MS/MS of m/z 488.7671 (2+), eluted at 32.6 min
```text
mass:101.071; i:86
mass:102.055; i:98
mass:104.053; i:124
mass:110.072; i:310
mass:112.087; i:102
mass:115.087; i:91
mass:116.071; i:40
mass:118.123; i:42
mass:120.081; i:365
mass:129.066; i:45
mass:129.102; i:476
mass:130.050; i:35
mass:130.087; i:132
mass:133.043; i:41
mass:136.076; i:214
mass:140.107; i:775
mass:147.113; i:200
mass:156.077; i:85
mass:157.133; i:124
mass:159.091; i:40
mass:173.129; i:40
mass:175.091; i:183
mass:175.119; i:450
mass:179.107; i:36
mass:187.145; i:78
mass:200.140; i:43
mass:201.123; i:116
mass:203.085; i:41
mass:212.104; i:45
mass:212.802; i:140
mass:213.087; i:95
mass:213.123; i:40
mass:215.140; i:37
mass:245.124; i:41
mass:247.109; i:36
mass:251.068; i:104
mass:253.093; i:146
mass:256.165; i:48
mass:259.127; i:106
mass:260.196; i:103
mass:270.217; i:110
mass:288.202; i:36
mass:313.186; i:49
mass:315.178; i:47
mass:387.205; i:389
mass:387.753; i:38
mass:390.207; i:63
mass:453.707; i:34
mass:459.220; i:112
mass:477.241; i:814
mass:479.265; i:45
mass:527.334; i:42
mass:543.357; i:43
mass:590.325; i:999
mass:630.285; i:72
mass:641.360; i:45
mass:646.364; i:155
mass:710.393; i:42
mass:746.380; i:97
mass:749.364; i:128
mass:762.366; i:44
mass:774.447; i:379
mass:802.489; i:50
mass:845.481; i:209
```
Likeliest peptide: MAK[Propionyl]LSGASR (90%)
Modified residues: propionylation on K3 | Calculated mass: 975.5172 Da | Explained intensity: 41% | From protein: Myosin tail region-interacting protein MTI1 (BBC1, P47068) | Protein's organism: Saccharomyces cerevisiae | Order not shown by the fragments: G6-S8
Fragment ions:
104.053 imm M
112.087 imm R-NH3
175.091 a_2
175.119 y_1
203.085 b_2
245.124 y_2-NH3
315.178 y_3-H2O
387.205 b_3
390.207 y_4
477.241 y_5
590.325 y_6
774.447 y_7
845.481 y_8

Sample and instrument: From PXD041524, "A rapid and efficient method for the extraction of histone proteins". Derived from Saccharomyces cerevisiae. The protein sample was treated with trypsin for digestion. Mass spectrometer: Q Exactive HF.